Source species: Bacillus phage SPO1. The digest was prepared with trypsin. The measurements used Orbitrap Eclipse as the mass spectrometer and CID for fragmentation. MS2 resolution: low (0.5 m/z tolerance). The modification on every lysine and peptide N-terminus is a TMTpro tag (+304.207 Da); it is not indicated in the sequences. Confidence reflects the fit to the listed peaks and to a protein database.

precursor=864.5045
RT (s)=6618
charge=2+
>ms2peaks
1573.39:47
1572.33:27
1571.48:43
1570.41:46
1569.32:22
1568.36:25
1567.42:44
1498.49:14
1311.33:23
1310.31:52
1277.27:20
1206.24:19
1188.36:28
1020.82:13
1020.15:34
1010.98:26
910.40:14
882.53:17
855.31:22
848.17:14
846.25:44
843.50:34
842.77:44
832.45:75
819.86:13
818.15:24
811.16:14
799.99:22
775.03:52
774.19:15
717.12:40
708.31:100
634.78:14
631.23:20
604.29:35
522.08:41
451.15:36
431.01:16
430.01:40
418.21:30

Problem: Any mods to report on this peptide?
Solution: No.

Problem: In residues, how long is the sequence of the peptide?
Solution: The peptide is 11 residues long.

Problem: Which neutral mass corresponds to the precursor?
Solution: Multiplying (m/z − 1.00728) by 2 gives a neutral mass of 1726.994 Da.

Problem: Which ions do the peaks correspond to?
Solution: y1 +K = 451.15; y2 +A = 522.08; y4 +SV = 708.31; y6 +SD = 910.40; y10 = 1310.31; b1 +L = 418.21; b3 +GE = 604.29; b4 +I = 717.12; b5 +T = 818.15; b7 +SD = 1020.15; b9 +SV = 1206.24; b10 +A = 1277.27; b9-H2O = 1188.36; p-H2O^2+ = 855.31; y10 isotope = 1311.33

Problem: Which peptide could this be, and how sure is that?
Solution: LGEITSDSVAK (99%)